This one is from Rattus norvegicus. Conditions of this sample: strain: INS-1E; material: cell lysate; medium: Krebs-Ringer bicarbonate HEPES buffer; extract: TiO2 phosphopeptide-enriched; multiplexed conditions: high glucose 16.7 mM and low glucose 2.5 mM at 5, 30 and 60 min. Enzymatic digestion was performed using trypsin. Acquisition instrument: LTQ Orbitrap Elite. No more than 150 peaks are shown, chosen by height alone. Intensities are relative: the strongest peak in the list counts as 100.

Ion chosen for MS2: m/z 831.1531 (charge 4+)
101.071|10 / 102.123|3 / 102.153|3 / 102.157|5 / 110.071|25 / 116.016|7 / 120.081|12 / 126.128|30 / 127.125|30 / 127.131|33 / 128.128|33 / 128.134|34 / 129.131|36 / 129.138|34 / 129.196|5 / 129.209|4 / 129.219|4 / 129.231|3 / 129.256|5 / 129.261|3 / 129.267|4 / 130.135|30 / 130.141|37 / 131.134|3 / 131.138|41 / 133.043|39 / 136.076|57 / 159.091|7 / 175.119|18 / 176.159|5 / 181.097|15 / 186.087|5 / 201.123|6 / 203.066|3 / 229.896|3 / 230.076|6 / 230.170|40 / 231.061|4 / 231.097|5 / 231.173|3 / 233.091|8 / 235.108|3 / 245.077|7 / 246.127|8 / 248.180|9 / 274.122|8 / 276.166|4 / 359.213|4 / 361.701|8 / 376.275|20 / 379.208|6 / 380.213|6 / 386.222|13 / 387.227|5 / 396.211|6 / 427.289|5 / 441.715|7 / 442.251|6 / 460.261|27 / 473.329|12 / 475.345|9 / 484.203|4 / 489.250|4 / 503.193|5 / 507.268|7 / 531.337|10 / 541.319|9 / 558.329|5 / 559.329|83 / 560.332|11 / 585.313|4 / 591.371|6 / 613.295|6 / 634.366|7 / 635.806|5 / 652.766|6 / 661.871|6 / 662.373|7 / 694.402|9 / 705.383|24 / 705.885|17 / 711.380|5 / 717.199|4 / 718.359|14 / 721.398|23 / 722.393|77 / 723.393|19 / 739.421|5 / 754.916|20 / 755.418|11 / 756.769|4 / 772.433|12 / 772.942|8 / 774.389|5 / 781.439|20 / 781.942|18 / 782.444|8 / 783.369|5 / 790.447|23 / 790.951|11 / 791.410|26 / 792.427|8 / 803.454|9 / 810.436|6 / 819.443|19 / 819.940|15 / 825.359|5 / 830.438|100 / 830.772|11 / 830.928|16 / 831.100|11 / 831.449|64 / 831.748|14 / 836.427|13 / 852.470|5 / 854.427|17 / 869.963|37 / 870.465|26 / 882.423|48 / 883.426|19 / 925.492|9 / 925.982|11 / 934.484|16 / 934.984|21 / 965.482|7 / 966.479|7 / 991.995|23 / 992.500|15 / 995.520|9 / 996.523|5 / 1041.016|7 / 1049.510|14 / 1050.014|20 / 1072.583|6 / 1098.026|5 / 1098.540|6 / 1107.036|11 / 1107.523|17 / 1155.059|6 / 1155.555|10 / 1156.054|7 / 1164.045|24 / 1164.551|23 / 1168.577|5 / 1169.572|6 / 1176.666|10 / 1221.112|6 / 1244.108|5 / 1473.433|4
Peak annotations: 101.071: Q immonium; 120.081: F immonium; 126.128: tag reporter; 127.125: tag reporter; 127.131: tag reporter; 128.128: tag reporter; 128.134: tag reporter; 129.131: tag reporter; 129.138: tag reporter; 130.135: tag reporter; 130.141: tag reporter; 131.134: tag reporter; 131.138: tag reporter; 133.043: C(cam) immonium; 136.076: Y immonium; 175.119: y1; 186.087: QG internal; 201.123: TV internal; 203.066: DD-28 internal; 230.076: ND internal; 230.170: whole tag; 231.061: DD internal; 231.097: ET internal; 231.173: whole tag isotope; 245.077: DE internal; 246.127: C(cam)L-28 internal; 274.122: C(cam)L internal; 359.213: b1; 379.208: y3; 442.251: b2-18; 460.261: b2; 503.193: C(cam)LND internal; 507.268: y4; 531.337: a3; 541.319: b3-18; 559.329: b3; 560.332: b3 isotope; 661.871: y9^2+; 662.373: y9^2+ isotope; 694.402: a4; 705.383: y10^2+; 705.885: y10^2+ isotope; 721.398: y6; 722.393: b4; 723.393: b4 isotope; 754.916: y11^2+; 755.418: y11^2+ isotope; 810.436: y12-18^2+; 819.443: y12^2+; 819.940: y12^2+ isotope; 836.427: y7; 854.427: a5; 869.963: y13^2+; 870.465: y13^2+ isotope; 882.423: b5; 883.426: b5 isotope; 934.484: y14^2+; 934.984: y14^2+ isotope; 991.995: y15^2+; 992.500: y15^2+ isotope; 1049.510: y16^2+; 1050.014: y16^2+ isotope; 1098.026: y17-18^2+; 1164.045: y18^2+; 1164.551: y18^2+ isotope
Proposed sequence: (tmt)-ETVYC(cam)LNDDDETEVSK(tmt)EDTIQGFR (confidence 0.99)
Precursor mass error: +2.2 ppm; Bond coverage: 19 of 23; Neutral mass: 3320.583 Da; Stretches of unproven order: N7-D8, K16-E17, T19-I20, G22-F23